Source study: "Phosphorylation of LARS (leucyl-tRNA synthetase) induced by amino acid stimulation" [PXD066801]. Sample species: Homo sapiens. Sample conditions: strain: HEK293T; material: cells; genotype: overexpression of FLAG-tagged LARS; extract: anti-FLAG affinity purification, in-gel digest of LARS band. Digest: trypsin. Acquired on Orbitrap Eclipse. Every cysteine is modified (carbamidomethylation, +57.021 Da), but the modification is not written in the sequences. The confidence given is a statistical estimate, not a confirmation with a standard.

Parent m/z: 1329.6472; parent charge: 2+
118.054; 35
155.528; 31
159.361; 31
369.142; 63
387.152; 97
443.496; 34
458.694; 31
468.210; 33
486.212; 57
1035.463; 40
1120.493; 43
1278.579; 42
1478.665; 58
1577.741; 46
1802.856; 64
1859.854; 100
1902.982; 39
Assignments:
* 369.142 = b3-H2O
* 387.152 = b3
* 468.210 = b4-H2O
* 486.212 = b4
* 1278.579 = y11
* 1478.665 = y13
* 1577.741 = y14
* 1802.856 = y16
* 1859.854 = y17
Hits:
* EEQVISLGPQVAEGENVFGVCHIF [0.90]
Modifications: only the fixed ones | Formula: C118H180N30O38S | Calculated monoisotopic mass: 2657.2796 Da | Precursor mass error: +0.1 ppm | Share of listed intensity explained: 66% | Bonds covered: 7 of 23 | Species: Homo sapiens